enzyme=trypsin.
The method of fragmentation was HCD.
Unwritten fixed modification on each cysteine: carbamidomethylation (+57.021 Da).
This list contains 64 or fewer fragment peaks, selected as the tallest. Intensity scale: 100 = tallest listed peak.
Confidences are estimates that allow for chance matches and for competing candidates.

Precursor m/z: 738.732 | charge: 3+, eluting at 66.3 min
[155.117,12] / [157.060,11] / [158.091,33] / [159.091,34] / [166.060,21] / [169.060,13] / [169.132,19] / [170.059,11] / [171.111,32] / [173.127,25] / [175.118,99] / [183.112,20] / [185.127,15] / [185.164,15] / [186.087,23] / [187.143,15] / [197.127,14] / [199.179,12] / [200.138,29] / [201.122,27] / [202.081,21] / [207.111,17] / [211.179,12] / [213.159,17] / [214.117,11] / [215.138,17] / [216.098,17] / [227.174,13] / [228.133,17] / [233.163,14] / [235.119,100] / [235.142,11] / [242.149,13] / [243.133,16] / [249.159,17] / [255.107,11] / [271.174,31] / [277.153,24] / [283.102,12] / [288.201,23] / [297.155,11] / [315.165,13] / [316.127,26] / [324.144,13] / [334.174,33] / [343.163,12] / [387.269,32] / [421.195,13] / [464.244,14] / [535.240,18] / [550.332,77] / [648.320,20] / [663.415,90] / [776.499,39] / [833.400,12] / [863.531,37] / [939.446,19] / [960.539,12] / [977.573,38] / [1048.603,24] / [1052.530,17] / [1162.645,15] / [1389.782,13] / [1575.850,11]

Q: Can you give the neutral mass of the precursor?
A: Using (m/z − 1.00728) × 3, the mass is 2213.174 Da.

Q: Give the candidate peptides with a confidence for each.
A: GIYAPHWNINANSLLYVIR
Match confidence: 99%
Other candidates: none

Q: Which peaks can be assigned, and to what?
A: {"175.118": "y1+", "288.201": "y2+", "387.269": "y3+", "550.332": "y4+", "663.415": "y5+", "776.499": "y6+", "863.531": "y7+", "977.573": "y8+", "1048.603": "y9+", "1162.645": "y10+", "1389.782": "y12+", "1575.850": "y13+", "171.111": "b2+", "334.174": "b3+", "939.446": "b8+", "1052.530": "b9+", "158.091": "y1-NH3+", "271.174": "y2-NH3+", "960.539": "y8-NH3+", "173.127": "internal SL-CO", "183.112": "internal SL-H2O", "185.164": "internal VI-CO", "186.087": "internal NA", "199.179": "internal LL-CO", "200.138": "internal NI-CO", "201.122": "internal SL", "202.081": "internal NS", "213.159": "internal VI", "227.174": "internal LL", "228.133": "internal NI", "235.119": "internal PH", "249.159": "internal IY-CO", "277.153": "internal IY", "297.155": "internal NSL-H2O", "315.165": "internal NSL", "324.144": "internal HW", "421.195": "internal PHW", "535.240": "internal PHWN", "648.320": "internal PHWNI", "159.091": "immonium W"}

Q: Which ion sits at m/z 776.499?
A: m/z 776.499 represents y6+, namely the last 6 residues (LLYVIR), charge 1+.